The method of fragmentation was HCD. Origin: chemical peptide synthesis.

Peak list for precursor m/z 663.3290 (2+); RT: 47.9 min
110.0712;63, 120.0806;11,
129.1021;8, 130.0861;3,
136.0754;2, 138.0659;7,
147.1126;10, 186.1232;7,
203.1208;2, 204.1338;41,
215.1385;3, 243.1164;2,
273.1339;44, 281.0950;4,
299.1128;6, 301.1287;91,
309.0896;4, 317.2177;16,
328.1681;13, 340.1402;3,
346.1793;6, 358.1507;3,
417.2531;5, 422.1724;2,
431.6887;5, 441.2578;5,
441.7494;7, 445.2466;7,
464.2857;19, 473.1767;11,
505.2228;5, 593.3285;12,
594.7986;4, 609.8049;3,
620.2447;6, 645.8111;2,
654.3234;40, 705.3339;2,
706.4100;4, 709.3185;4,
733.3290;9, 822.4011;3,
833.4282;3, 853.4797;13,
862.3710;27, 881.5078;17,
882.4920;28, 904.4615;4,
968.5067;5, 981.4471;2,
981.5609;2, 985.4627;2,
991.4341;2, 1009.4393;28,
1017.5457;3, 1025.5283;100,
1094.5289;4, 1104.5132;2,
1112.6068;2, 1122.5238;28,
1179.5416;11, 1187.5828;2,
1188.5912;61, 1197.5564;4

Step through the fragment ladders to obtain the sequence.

The precursor's neutral mass is 1324.643 Da, given m/z 663.3290 and charge 2+.

y ladder (C-terminus first), start = water + proton (19.018):
y1 147.1126: +128.0948 = K
y2 204.1338: +57.0212 = G
y3 317.2177: +113.0839 = L/I
y4 464.2857: +147.0680 = F
y5 593.3285: +129.0428 = E
y6 706.4100: +113.0815 = L/I
y7 853.4797: +147.0697 = F
y8 968.5067: +115.0270 = D
y9 1025.5283: +57.0216 = G
y10 1188.5912: +163.0629 = Y
Taking the last y ion from MH+ leaves 137.06 = H

The b series goes from the N-terminus, and its starting value is a proton (1.007):
b2 301.1287: +300.1214 = maybe H + Y, or N + W; order not shown
b3 358.1507: +57.0220 = G
b4 473.1767: +115.0260 = D
b5 620.2447: +147.0680 = F
b6 733.3290: +113.0843 = L/I
b7 862.3710: +129.0420 = E
b8 1009.4393: +147.0683 = F
b9 1122.5238: +113.0845 = L/I
b10 1179.5416: +57.0178 = G
The last b ion falls 128.10 short of MH+ minus water, which corresponds to K

The spectrum is assigned to HYGDFIEFLGK, calculated mass 1324.645 Da. Caveat: nothing in these steps tells L from I.

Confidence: high, 99%
Assigned peaks:
110.0712 → imm. H
120.0806 → imm. F
129.1021 → y1-18
130.0861 → y1-17
136.0754 → imm. Y
147.1126 → y1
186.1232 → y2-18
204.1338 → y2
273.1339 → a2
301.1287 → b2
317.2177 → y3
340.1402 → b3-18
358.1507 → b3
431.6887 → b7^2
464.2857 → y4
473.1767 → b4
505.2228 → b8^2
593.3285 → y5
594.7986 → y10^2
620.2447 → b5
654.3234 → prec-18^2
705.3339 → a6
706.4100 → y6
733.3290 → b6
853.4797 → y7
862.3710 → b7
968.5067 → y8
981.4471 → a8
991.4341 → b8-18
1009.4393 → b8
1025.5283 → y9
1094.5289 → a9
1104.5132 → b9-18
1122.5238 → b9
1179.5416 → b10
1188.5912 → y10